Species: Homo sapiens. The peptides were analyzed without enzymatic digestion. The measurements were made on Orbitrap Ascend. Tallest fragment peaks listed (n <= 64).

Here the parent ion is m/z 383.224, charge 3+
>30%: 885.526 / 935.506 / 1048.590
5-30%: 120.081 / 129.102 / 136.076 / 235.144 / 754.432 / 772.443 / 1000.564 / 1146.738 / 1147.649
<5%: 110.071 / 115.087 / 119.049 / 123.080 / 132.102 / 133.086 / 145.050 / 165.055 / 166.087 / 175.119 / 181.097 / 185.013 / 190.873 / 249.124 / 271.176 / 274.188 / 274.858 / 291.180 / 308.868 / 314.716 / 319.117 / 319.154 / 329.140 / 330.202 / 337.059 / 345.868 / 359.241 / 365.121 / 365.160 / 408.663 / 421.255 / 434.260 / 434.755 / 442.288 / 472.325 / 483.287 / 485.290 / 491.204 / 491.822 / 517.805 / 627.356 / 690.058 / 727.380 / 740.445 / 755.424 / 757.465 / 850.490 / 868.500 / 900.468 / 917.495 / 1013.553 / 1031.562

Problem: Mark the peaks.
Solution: y1+ 132.102 | y3+ 359.241 | y4+ 472.325 | y5++ 314.716 | y6+ 757.465 | y7+ 885.526 | y8+ 1048.590 | y2-NH3+ 271.176 | y6-NH3+ 740.445 | y7-NH3+ 868.500 | y7-H2O++ 434.260 | y7-NH3++ 434.755 | y8-NH3+ 1031.562 | a2+ 235.144 | Imm-Y 136.076

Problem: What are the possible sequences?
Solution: VYQERLARL (almost certain, 99%)

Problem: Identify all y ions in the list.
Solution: y1, y3, y4, y5, y6, y7 and y8.